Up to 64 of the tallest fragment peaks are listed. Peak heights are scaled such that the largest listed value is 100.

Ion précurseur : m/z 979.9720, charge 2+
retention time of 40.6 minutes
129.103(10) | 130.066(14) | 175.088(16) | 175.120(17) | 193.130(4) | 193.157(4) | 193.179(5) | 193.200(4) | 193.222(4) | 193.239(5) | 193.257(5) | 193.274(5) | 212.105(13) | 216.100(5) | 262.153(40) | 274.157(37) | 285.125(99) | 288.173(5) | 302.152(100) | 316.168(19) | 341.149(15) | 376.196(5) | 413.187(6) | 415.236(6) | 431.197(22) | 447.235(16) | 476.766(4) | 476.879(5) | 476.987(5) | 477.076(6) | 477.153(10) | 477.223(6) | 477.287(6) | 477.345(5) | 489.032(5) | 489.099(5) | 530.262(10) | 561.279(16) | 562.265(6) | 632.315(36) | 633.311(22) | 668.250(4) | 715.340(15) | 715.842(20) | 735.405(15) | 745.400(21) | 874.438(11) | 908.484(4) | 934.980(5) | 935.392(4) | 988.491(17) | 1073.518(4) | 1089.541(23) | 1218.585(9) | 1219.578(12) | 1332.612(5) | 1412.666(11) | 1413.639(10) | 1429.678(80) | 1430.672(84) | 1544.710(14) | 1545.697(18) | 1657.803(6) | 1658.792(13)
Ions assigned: y1 +R = 175.12; y2 +S = 262.15; y3 +N = 376.20; y4 +A = 447.24; y5 +N = 561.28; y6 +A = 632.32; y7 +I = 745.40; y8 +E = 874.44; y9 +N = 988.49; y10 +T = 1089.54; y11 +E = 1218.59; y12 +N = 1332.61; y13 +P = 1429.68; y13++ = 715.34; y14 +D = 1544.71; y15 +L = 1657.80; b2 +VW[Oxidation] = 302.15; b3 +L = 415.24; b4 +D = 530.26; y13-NH3 = 1412.67; a2 = 274.16; internal-PN = 212.11; internal-TN = 216.10; internal-W[Oxidation]L-CO = 288.17; internal-W[Oxidation]L = 316.17; internal-PNE = 341.15; internal-W[Oxidation]LD = 431.20; y13++ 13C = 715.84; y11 13C = 1219.58; y13 13C = 1430.67
Candidate peptides:
1. VW[Oxidation]LDPNETNEIANANSR	75%

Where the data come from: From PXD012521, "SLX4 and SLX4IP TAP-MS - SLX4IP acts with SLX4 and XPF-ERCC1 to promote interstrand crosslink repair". This one is from Homo sapiens. Conditions of this sample: strain: HEK293T; material: cells; genotype: stable expression of C-terminal SFB-tagged SLX4IP; treatment: untreated; extract: tandem affinity purification (streptavidin and S-protein beads). Enzymatic digestion was performed using trypsin. Measured on Q Exactive (HCD).